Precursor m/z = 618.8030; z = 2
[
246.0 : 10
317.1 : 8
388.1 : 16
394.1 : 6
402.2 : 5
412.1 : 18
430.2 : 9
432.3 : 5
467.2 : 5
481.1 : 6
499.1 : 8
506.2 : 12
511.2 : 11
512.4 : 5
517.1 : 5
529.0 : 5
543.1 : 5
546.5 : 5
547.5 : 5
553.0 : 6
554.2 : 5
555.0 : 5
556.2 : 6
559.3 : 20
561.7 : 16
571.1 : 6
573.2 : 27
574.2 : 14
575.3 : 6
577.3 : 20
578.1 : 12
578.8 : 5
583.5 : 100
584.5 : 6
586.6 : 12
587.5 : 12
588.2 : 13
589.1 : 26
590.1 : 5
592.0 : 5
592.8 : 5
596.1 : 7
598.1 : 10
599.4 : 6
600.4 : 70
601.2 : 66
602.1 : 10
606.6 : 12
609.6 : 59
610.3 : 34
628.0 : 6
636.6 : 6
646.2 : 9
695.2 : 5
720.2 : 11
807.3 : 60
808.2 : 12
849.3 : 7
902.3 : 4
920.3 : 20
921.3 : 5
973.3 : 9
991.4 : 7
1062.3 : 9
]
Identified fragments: 246.0: y(2) | 388.1: y(4) | 402.2: a(5) | 412.1: b(5)-H2O | 430.2: b(5) | 511.2: y(10)^2 | 517.1: b(6) | 556.2: y(6)-NH3 | 573.2: y(6) | 609.6: prec-H2O^2 | 646.2: b(7)-H2O | 720.2: y(7) | 807.3: y(8) | 808.2: y(8)+i | 849.3: b(9) | 920.3: b(10) or y(9) | 973.3: b(11)-H2O | 991.4: b(11) | 1062.3: b(12)
Interpretation: GSATLSM(ox)GQAAAR (99%)
Modifications: oxidation on M7
Chemical formula: C48H85N17O19S
Calculated mass: 1235.5928 Da
Error: -1.1 ppm
Explained intensity: 33%
Bond coverage: 7 of 12
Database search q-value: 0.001
Protein: Malate dehydrogenase (mdh, P61891)
Observed mass: 1235.591 Da
Stretches of unproven order: G1-A3, T4-L5, G8-Q9

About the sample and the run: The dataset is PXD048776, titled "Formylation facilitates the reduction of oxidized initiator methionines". The sample was obtained from Escherichia coli. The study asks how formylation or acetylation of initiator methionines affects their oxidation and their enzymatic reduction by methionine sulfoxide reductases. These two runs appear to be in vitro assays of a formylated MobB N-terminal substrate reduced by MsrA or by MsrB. Recorded for this sample: method: C18 nanoLC, Orbitrap Fusion Lumos, positive mode, DDA CID. Proteins were subjected to digestion with trypsin. MS2 fragmentation method: CID. Fragment m/z values are accurate only to about 0.5.